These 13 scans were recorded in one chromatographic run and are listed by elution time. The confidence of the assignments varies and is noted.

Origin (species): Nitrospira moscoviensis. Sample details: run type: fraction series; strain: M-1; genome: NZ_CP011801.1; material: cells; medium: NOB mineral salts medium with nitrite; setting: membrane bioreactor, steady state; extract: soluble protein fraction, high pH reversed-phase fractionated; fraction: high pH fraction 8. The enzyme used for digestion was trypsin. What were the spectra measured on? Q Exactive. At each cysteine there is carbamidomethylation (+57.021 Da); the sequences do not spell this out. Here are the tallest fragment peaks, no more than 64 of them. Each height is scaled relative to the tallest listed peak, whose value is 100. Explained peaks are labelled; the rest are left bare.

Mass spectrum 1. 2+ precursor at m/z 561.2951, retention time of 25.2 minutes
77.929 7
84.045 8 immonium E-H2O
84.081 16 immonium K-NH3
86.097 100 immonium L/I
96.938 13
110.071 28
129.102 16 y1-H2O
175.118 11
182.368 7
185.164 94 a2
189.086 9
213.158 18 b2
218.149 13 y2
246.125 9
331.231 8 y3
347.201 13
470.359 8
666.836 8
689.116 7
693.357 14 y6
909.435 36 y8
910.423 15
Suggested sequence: LVSETCTLAK
Match confidence: 90%
Chemical formula: C47H84N12O17S | Calculated mass: 1120.5798 Da | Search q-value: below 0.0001 | Species: Nitrospira moscoviensis | Residues whose order the peaks leave open: L1-V2, S3-E4, T5-T7, A9-K10

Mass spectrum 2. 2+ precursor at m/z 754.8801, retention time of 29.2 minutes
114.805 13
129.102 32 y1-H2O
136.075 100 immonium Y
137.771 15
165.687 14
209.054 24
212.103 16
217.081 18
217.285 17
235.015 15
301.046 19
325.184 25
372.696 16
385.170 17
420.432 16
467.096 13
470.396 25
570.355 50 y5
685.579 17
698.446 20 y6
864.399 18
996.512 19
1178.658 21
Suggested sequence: SDYGTDTAKPNLVK
Match confidence: 60%

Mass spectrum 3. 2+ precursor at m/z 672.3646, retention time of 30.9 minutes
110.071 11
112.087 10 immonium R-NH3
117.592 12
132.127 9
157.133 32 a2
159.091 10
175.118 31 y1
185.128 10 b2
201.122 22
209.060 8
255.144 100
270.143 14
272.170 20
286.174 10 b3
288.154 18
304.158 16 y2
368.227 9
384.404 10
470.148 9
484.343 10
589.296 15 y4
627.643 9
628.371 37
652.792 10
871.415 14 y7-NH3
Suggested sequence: AITAVIADREER
Match confidence: 90%
Chemical formula: C56H98N18O20 | Calculated mass: 1342.7205 Da | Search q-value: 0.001 | Species: Nitrospira moscoviensis | Residues whose order the peaks leave open: A1-I2, A4-D8, R9-E10

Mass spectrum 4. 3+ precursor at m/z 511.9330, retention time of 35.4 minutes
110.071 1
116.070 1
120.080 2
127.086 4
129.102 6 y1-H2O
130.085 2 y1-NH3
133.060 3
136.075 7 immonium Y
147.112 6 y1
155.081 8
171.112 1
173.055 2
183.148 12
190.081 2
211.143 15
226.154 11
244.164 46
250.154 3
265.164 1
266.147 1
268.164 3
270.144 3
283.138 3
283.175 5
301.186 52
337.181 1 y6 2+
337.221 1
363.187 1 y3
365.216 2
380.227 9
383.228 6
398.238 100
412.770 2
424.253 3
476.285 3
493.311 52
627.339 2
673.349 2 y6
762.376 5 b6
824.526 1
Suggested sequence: IVRDYDVPNVSEK
Match confidence: 90%
Chemical formula: C67H108N18O23 | Calculated mass: 1532.7835 Da | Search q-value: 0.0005 | Species: Nitrospira moscoviensis | Residues whose order the peaks leave open: I1-D6, P8-V10, S11-E12

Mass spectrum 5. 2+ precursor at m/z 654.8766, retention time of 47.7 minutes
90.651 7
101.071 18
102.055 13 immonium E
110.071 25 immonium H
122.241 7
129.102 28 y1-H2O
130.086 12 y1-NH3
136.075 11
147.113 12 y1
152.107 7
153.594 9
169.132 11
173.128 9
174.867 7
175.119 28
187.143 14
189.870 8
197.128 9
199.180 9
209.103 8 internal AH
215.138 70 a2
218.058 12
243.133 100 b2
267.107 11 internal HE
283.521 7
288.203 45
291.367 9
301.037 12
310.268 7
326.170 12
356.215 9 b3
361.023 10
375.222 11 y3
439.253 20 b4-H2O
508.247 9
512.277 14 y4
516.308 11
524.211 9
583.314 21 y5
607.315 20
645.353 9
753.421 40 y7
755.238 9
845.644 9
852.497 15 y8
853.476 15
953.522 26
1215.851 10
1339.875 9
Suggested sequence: LELTVGIAHEVK
Match confidence: 99%
Chemical formula: C59H101N15O18 | Calculated mass: 1307.7449 Da | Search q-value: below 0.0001 | Species: Nitrospira moscoviensis | Residues whose order the peaks leave open: L1-E2, G6-I7, E10-V11

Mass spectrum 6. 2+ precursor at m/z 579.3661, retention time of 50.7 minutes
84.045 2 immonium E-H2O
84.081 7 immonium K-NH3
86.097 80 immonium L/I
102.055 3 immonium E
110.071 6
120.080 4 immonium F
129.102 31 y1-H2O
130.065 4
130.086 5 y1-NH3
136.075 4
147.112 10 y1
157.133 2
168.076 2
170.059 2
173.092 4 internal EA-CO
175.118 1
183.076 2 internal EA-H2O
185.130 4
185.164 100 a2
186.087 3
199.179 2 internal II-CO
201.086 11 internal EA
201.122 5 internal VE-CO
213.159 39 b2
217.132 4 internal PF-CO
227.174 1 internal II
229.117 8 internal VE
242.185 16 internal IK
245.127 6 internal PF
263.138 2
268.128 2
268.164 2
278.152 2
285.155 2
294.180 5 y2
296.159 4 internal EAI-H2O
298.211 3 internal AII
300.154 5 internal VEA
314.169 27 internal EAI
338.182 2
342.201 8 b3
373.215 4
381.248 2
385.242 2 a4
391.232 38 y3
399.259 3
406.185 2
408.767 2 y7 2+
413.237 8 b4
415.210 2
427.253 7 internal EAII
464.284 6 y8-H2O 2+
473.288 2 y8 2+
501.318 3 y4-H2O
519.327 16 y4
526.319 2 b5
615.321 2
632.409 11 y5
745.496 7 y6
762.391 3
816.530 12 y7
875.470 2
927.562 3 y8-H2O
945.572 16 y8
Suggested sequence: LVEAIIKPFK
Match confidence: 99%
Chemical formula: C57H96N12O13 | Calculated mass: 1156.7220 Da | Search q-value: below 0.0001 | Species: Nitrospira moscoviensis | Residues whose order the peaks leave open: L1-V2
Likely co-fragmented peptide: QGVLFSLHMK [z=2] - b2 186.087, y2 278.152, b3 285.155, y3 415.210, y5 615.321, y6 762.391

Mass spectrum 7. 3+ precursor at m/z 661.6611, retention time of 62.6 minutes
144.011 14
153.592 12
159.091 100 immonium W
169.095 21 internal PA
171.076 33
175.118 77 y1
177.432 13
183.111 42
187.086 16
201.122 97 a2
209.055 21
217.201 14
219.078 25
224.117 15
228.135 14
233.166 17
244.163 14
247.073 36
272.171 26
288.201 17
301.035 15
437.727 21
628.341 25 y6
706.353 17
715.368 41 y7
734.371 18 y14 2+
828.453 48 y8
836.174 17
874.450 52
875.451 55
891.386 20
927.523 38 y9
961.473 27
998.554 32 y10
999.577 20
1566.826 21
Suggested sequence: EVWTACTHAVLSGPALDR
Match confidence: 90%
Chemical formula: C86H135N25O27S | Calculated mass: 1981.9680 Da | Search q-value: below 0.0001 | Species: Nitrospira moscoviensis | Residues whose order the peaks leave open: E1-T4, A5-H8, G13-D17

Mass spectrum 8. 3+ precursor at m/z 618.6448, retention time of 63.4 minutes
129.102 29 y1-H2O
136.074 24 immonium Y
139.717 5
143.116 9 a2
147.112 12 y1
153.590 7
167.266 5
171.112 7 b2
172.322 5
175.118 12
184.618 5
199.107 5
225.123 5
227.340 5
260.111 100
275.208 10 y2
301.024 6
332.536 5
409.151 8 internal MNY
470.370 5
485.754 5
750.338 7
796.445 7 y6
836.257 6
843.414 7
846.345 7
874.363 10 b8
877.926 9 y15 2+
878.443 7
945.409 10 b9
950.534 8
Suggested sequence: VAGDRMDEAIMNYIKK
Match confidence: 90%
Chemical formula: C79H132N22O25S2 | Calculated mass: 1852.9175 Da | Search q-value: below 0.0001 | Species: Nitrospira moscoviensis | Residues whose order the peaks leave open: G3-E8, M11-I14

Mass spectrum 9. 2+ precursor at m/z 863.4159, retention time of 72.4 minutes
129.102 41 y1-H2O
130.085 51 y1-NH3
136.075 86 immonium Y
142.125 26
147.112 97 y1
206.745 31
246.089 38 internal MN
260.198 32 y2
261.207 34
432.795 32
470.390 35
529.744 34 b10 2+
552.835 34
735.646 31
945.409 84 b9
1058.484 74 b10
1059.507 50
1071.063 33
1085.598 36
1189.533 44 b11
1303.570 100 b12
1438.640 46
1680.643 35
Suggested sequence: VAGDRMDEAIMNYIK
Match confidence: 90%
Chemical formula: C73H120N20O24S2 | Calculated mass: 1724.8226 Da | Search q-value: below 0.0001 | Species: Nitrospira moscoviensis | Residues whose order the peaks leave open: V1-A9

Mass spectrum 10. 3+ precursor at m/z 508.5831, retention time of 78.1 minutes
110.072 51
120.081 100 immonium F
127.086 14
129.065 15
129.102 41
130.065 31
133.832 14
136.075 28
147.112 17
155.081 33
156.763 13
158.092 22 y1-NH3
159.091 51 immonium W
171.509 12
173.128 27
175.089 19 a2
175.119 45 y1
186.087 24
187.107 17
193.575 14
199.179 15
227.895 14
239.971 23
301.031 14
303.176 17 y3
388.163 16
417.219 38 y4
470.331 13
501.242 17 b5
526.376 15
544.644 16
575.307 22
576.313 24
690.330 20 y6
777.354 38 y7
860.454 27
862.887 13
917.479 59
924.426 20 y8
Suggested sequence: MAINAVFSSWNGAR
Match confidence: 99%
Chemical formula: C67H102N20O19S | Calculated mass: 1522.7351 Da | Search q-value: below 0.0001 | Species: Nitrospira moscoviensis | Residues whose order the peaks leave open: M1-A5, S9-W10, G12-A13

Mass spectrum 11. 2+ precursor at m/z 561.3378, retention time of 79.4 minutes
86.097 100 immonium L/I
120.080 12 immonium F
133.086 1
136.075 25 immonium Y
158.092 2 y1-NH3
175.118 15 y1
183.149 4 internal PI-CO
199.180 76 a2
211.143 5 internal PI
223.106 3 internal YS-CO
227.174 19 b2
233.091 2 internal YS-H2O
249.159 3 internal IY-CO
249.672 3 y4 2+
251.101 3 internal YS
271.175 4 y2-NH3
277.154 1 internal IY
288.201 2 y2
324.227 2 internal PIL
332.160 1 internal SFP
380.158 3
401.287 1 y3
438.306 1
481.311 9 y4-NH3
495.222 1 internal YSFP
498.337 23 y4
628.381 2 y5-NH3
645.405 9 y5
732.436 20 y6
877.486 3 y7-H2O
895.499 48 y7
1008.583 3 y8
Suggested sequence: LIYSFPILR
Match confidence: 99%
Chemical formula: C56H88N12O12 | Calculated mass: 1120.6645 Da | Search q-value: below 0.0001 | Species: Nitrospira moscoviensis | Residues whose order the peaks leave open: none

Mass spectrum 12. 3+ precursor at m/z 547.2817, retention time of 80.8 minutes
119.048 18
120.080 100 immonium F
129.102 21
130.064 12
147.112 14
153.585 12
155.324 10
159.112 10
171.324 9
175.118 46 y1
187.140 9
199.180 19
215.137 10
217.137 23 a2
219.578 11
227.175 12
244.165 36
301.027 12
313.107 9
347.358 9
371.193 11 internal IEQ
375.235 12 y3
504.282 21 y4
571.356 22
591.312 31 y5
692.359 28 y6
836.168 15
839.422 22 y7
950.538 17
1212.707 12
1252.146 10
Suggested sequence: MIEQLSVFTSEVTR
Match confidence: 90%
Chemical formula: C71H118N18O24S | Calculated mass: 1638.8287 Da | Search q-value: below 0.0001 | Species: Nitrospira moscoviensis | Residues whose order the peaks leave open: M1-V7, V12-T13

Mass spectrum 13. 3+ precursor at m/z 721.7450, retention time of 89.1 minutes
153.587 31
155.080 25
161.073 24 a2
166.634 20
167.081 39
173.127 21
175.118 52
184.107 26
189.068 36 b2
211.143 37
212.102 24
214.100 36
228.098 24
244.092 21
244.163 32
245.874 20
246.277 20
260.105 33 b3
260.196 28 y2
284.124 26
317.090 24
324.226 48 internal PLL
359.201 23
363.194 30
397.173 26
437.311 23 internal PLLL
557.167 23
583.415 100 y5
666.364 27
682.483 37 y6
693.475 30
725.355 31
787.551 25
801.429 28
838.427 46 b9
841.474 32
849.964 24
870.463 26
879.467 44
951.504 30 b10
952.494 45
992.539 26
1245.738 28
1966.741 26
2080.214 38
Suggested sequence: GMAASHLGILQDSTVVPLLLK
Match confidence: 90%
Chemical formula: C97H167N25O28S | Calculated mass: 2162.2133 Da | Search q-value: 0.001 | Species: Nitrospira moscoviensis | Residues whose order the peaks leave open: G1-M2, A4-I9, Q11-V15, P17-L19, L20-K21